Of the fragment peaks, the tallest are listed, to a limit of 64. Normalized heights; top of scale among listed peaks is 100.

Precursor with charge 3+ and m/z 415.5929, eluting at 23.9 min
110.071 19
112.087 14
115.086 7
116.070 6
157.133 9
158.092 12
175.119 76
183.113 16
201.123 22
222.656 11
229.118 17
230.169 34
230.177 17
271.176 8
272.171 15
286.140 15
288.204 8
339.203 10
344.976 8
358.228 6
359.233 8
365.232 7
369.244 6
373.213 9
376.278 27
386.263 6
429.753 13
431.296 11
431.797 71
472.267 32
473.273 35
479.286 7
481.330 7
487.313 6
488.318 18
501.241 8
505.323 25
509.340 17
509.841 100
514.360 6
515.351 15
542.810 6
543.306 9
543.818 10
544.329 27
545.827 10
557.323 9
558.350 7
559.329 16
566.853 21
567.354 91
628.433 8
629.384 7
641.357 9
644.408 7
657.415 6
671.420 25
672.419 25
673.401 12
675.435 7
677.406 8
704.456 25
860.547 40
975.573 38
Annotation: y1 +R (175.119) | y2 +L (288.204) | y4 +TV (488.318) | y6 +GV (644.408) | b6++ (429.753) | b7++ +V (479.286) | y1-NH3 (158.092) | y2-NH3 (271.176) | b4-NH3 (641.357) | Imm-R-NH3 (112.087) | tag ion (230.169)
Ranking:
  [+229.1629]-RSQGVTVLR	90%
Modifications: a TMT 6/10/11-plex tag on the N-terminus | Chemical formula: C50[13C]4H98N17[15N]O15 | Calculated mass: 1243.7564 Da | Bond coverage: 5 of 8 | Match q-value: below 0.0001 | Source protein: Alpha-methylacyl-CoA racemase (Amacr, O09174) | Observed mass: 1243.757 Da | Order not shown by the fragments: R1-Q3, G4-V5

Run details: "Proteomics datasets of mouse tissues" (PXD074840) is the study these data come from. Sampled organism(s): Mus musculus. Experimental condition: strain: C57BL/6N; sex: male and female mixed in TMT set. Proteins were digested with trypsin. Instrument and fragmentation method: Orbitrap Exploris 240, HCD.